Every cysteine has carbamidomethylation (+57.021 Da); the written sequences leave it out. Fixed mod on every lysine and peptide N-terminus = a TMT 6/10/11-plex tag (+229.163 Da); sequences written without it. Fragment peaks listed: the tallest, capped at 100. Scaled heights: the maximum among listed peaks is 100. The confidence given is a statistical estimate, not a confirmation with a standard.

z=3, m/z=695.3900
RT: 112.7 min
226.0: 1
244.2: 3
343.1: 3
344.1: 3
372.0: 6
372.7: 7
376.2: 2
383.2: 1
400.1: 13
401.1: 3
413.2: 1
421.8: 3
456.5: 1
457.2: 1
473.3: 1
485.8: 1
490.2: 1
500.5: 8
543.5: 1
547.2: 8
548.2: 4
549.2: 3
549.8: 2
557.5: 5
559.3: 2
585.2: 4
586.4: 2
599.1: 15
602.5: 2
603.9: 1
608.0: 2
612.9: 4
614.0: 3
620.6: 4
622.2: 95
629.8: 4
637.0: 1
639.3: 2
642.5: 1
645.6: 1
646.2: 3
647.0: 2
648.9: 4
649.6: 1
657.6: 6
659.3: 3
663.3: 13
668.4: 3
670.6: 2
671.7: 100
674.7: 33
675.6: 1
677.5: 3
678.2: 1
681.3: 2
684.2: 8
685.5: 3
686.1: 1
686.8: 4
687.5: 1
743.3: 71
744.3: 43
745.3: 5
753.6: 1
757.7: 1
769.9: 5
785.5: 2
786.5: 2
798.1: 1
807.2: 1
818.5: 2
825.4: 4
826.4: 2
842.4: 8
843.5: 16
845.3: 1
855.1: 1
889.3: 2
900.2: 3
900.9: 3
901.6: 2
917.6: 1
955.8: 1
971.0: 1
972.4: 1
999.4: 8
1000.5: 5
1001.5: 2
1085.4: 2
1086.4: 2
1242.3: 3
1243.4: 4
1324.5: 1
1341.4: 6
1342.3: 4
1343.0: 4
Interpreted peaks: y3+ +PQR (400.1), y4+ +F (547.2), y5+ +V (646.2), y6+ +P (743.3), y7+ +V (842.4), y7++ (421.8), y9+ +NE (1085.4), b3+ +ELI (585.2), b4+ +V (684.2), b7+ +TDV (999.4), b9++ +NE (622.2), b10++ +V (671.7), b13++ +PVF (843.5), y7-NH3+ (825.4), b10-NH3++ (663.3), y3+ M+1 (401.1), y5+ M+1 (647.0), y6+ M+1 (744.3), y7-NH3+ M+1 (826.4), b7+ M+1 (1000.5), y9+ M+1 (1086.4)
Best hit: ELIVTDVNEVPVFPQR
Reliability: confident
Next best: n/a
Theoretical neutral mass: 2083.1516 Da
Explained intensity: 64%
Bond coverage: 8 of 15

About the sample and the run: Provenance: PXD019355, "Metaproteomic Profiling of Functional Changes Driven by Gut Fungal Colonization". The sample comes from Mus musculus. Recorded for this sample: material: jejunal tissue. Digestion was done with trypsin. Run on Orbitrap Fusion Lumos, fragmented with CID. Low-resolution MS/MS; allow 0.5 m/z on fragment masses.